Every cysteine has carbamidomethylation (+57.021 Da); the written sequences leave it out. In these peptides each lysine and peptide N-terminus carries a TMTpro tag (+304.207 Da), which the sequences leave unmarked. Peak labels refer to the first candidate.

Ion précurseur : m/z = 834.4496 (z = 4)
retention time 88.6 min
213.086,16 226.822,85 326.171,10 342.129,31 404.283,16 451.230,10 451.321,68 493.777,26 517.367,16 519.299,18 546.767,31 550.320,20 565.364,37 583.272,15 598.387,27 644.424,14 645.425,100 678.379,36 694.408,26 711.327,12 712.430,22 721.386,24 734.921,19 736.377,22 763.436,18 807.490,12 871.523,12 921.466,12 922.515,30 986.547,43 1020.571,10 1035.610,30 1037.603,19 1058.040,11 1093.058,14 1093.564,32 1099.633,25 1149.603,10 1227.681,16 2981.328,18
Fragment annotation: 451.321 [y1 +K]; 598.387 [y2 +F]; 712.430 [y3 +N]; 1037.603 [y6 +PDL]; 519.299 [y6^2+]; 736.377 [b4]; 921.466 [b6 +GQ]; 1093.058 [b18^2+]; 1149.603 [b19^2+ +L]; 922.515 [y5-H2O]; 1020.571 [y6-NH3]; 326.171 [LPD internal]; 451.230 [IHEA internal]; 1093.564 [b18^2+ iso1]
Best candidate: SQTDGQNGLDSITLIHEALPDLNFK
Assignment confidence: fairly confident, 90%
Close rivals: none
Bond coverage: 7 of 24
Species: Bdellovibrio bacteriovorus
Order not shown by the fragments: S1-D4, G5-Q6, N7-A18, P20-L22
Further peaks fit a co-eluting peptide: VIQPEDLQQILDLENK (3+), giving 517.367 [b2]; 565.364 [y2]; 645.425 [b3]; 694.408 [y3]; 807.490 [y4]; 871.523 [b5]; 986.547 [b6]; 1099.633 [b7]

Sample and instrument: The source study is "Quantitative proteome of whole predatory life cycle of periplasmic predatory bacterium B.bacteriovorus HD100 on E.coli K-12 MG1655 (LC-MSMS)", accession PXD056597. Species: Bdellovibrio bacteriovorus HD100. The sample: strain: HD100 and K-12 MG1655; material: cell pellet; genotype: wild type; medium: Ca/HEPES buffer. Protein digestion was performed with trypsin. What were the spectra measured on? Orbitrap Fusion Lumos.